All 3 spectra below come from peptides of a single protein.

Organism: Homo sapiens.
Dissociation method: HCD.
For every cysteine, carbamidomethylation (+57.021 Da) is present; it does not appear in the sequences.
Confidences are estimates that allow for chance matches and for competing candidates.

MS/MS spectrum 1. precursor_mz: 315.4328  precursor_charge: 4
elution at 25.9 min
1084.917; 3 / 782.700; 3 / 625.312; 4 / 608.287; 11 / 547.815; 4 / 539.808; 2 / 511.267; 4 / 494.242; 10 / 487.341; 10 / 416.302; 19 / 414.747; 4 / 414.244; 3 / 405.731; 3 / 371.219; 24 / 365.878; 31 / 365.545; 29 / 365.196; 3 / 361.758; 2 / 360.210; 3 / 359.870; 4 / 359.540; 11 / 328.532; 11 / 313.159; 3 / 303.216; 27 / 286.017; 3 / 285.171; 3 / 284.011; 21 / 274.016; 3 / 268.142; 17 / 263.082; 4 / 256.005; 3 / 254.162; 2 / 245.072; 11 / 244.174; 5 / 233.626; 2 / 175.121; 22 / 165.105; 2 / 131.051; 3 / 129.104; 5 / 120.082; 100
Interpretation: FQRPENALKR
Confidence: almost certain
What each peak is:
- imm F, 120.082
- y1+, 175.121
- y4++, 244.174
- internal RP, 254.162
- internal QR, 285.171
- y2+, 303.216
- y8+++, 328.532
- y9+++, 371.219
- y7-NH3++, 405.731
- y7++, 414.244
- y7++ iso1, 414.747
- y3+, 416.302
- y4+, 487.341
- internal QRPE, 511.267
- y9-NH3++, 547.815

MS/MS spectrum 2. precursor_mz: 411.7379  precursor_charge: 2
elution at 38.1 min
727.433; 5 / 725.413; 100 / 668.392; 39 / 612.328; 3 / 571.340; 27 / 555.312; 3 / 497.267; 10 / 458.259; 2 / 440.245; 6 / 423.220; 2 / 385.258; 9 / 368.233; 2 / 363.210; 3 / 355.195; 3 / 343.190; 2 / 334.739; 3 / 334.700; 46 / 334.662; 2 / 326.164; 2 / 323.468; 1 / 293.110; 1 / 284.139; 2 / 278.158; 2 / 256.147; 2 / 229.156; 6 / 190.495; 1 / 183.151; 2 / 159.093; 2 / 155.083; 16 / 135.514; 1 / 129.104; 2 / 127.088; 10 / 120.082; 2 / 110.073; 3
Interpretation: PGPWRPL
Confidence: almost certain
What each peak is:
- a2+, 127.088
- b2+, 155.083
- imm W, 159.093
- y2+, 229.156
- internal PW-CO, 256.147
- internal PW, 284.139
- y5++, 334.700
- internal WR, 343.190
- y6++, 363.210
- y3-NH3+, 368.233
- y3+, 385.258
- internal PWR, 440.245
- internal GPWR, 497.267
- y4+, 571.340
- y5+, 668.392
- y6+, 725.413

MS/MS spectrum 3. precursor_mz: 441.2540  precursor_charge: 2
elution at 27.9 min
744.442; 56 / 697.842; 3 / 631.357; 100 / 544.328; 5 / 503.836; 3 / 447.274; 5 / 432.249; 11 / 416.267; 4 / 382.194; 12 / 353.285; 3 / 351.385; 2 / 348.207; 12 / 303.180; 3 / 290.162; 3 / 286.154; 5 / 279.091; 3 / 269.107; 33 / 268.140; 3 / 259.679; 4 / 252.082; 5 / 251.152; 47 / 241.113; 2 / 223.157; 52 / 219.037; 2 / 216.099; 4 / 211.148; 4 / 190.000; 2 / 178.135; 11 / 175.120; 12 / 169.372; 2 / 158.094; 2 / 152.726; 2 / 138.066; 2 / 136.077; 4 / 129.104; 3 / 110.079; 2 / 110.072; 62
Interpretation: HLSQIQR
Confidence: almost certain
What each peak is:
- imm H, 110.072
- y1-NH3+, 158.094
- y1+, 175.120
- internal SQ, 216.099
- a2+, 223.157
- b2+, 251.152
- y2-NH3+, 286.154
- y2+, 303.180
- y3+, 416.267
- parent-H2O++, 432.249
- y4+, 544.328
- y5+, 631.357
- y6+, 744.442

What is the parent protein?
Eukaryotic translation initiation factor 3 subunit A (EIF3A, Q14152).

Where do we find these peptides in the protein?
FQRPENALKR (5-14), HLSQIQR (204-210), PGPWRPL (1166-1172).

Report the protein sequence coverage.
Of the 1382 residues in the protein, the peptides cover 24, or 2%.